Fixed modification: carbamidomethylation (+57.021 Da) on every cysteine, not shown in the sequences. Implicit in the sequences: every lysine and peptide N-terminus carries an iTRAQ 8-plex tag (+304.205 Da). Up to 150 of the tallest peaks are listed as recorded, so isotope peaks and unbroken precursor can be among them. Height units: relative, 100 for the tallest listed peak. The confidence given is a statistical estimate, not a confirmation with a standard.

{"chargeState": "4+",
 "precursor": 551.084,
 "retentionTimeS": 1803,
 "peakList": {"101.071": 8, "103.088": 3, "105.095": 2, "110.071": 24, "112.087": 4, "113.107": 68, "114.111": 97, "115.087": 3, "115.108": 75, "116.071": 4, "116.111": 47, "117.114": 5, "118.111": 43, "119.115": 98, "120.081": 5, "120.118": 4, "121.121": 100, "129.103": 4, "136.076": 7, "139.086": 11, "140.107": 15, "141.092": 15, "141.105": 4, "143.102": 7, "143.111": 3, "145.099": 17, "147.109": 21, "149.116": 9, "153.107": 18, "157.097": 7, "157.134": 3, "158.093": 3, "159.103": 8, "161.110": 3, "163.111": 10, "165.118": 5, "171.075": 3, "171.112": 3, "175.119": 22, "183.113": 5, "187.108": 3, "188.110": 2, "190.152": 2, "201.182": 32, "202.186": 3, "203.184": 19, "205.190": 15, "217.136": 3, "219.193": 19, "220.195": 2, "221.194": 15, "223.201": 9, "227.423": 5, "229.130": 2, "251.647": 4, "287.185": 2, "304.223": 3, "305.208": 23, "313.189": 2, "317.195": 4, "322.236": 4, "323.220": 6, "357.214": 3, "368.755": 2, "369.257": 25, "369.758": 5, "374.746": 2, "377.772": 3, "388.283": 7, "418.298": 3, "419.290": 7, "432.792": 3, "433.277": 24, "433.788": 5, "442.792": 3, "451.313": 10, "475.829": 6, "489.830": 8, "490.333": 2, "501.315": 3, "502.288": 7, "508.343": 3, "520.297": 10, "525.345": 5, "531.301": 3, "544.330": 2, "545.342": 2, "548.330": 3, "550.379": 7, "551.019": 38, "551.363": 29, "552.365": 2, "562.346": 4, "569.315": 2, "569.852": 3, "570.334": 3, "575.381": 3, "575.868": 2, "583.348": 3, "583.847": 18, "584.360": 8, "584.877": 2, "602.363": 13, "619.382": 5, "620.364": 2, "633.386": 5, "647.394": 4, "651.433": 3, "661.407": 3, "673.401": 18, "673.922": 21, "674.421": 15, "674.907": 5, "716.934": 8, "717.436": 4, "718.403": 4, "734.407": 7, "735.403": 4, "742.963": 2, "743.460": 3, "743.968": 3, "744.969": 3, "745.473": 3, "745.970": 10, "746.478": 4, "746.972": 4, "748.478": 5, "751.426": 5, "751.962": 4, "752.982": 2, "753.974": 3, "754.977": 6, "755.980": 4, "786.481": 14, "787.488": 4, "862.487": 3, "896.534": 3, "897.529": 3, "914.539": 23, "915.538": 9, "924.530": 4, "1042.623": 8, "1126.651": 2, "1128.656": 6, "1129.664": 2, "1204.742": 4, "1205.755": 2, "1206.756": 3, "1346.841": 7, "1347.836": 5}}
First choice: QSVDKVTSPTKV, good, 90%
Elemental formula: C76[13C]21H169N24[15N]3O29
Matched intensity: 42%
Species: Capra hircus
Measured neutral mass: 2200.307 Da
Fragment assignments:
101.071  immonium Q
113.107  tag reporter
114.111  tag reporter
115.108  tag reporter
116.111  tag reporter
117.114  tag reporter
118.111  tag reporter
119.115  tag reporter
120.118  tag reporter
121.121  tag reporter
374.746  y4++
433.277  b1+
502.288  b2-H2O+
520.297  b2+
583.847  b5++
619.382  b3+
633.386  b6++
651.433  y3+
674.907  b7-H2O++
734.407  b4+
748.478  y4+
1042.623  b11++

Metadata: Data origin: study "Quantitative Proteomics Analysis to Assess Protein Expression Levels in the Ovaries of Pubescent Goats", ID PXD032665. Source organism: Capra hircus. Cleavage enzyme: trypsin. Measurements were performed with Q Exactive HF as the instrument.